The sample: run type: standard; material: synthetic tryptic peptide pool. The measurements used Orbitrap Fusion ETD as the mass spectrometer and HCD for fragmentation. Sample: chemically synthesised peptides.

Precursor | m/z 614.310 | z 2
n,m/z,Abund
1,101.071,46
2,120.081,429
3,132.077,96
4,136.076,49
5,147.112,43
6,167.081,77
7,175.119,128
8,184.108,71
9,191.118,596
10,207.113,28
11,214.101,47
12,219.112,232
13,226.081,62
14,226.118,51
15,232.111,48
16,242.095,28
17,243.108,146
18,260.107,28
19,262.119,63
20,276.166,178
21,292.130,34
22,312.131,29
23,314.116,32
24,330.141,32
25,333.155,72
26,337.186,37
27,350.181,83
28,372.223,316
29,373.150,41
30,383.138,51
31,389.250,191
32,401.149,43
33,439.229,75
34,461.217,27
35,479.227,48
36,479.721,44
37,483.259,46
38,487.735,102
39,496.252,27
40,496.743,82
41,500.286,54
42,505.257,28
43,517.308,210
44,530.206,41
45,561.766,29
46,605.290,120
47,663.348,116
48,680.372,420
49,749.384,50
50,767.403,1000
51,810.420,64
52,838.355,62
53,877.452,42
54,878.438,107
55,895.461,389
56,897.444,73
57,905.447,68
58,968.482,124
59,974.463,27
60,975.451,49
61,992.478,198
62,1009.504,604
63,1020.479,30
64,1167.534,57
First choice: AFNQSYQLTR
Reliability: very strong
Modified residues: none
Chemical formula: C54H82N16O17
Theoretical neutral mass: 1226.6044 Da
Explained intensity: 76%
Cleavages seen: 8 of 9
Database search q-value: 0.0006
Observed mass: 1226.605 Da
Assignments: immonium Q at 101.07, immonium F at 120.08, immonium Y at 136.08, y1 at 175.12, a2 at 191.12, b2 at 219.11, int NQ at 243.11, int FN at 262.12, y2 at 276.17, int YQ at 292.13, int NQS-H2O at 312.13, int NQS at 330.14, b3 at 333.16, y3-NH3 at 372.22, y3 at 389.25, y7-H2O++ at 439.23, b4 at 461.22, y8-H2O++ at 496.25, y8-NH3++ at 496.74, y4-NH3 at 500.29, y8++ at 505.26, y4 at 517.31, y5-NH3 at 663.35, y5 at 680.37, y6 at 767.40, y7-H2O at 877.45, y7-NH3 at 878.44, y7 at 895.46, y8-NH3 at 992.48, y8 at 1009.50